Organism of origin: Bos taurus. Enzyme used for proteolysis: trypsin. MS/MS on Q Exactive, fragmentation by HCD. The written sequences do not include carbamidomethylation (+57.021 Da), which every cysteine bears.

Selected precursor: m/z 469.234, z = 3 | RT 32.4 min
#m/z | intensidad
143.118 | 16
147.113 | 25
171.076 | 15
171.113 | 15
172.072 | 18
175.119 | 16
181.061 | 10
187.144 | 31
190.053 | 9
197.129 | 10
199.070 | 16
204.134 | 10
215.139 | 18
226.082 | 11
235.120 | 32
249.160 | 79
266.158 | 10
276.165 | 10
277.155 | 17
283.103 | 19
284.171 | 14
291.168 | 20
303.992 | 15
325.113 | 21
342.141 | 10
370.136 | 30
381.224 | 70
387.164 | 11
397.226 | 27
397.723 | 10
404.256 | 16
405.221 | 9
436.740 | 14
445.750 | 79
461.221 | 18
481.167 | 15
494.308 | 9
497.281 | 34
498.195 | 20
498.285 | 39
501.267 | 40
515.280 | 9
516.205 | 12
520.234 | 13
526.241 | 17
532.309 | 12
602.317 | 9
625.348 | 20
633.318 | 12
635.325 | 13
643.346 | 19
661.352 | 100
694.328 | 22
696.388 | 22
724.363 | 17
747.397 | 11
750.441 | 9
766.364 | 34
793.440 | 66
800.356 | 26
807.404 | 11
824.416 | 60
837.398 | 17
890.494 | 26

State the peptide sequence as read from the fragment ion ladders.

The precursor ion (m/z 469.234, charge 3+) has a neutral mass of 1404.680 Da.

Here is the y series, read from the C-terminus and starting from water plus a proton (19.018):
y1 147.113: +128.095 = K
y2 284.171: +137.058 = H
y3 381.224: +97.053 = P
y4 494.308: +113.084 = L/I
y5 625.348: +131.040 = M
y6 696.388: +71.040 = A
y7 793.440: +97.052 = P
y8 890.494: +97.054 = P
Subtract the last y ion from the whole peptide (MH+): 515.19 = an unread stretch

What the steps support is [gap 515.19]PPAMLPHK; they leave the rest open. L = Leu or Ile.

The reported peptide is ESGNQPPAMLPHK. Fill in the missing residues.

515.19 Da is ESGNQ, whose residues add up to 515.198.
Total: 1404.682 Da calculated, 1404.680 Da from the precursor.

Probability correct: 0.99
Peak annotations: 147.113: y1, 284.171: y2, 381.224: y3, 494.308: y4, 625.348: y5, 696.388: y6, 793.440: y7, 397.226: y7++, 890.494: y8, 445.750: y8++, 516.205: b5, 501.267: y9-NH3++, 199.070: b2-H2O, 370.136: b4-H2O, 498.195: b5-H2O, 387.164: internal SGNQ
Probable second peptide in the scan: LYEQLSGK, charge 2, m/z 469.25; its peaks: 204.134: y2, 277.155: b2, 291.168: y3, 532.309: y5, 661.352: y6, 824.416: y7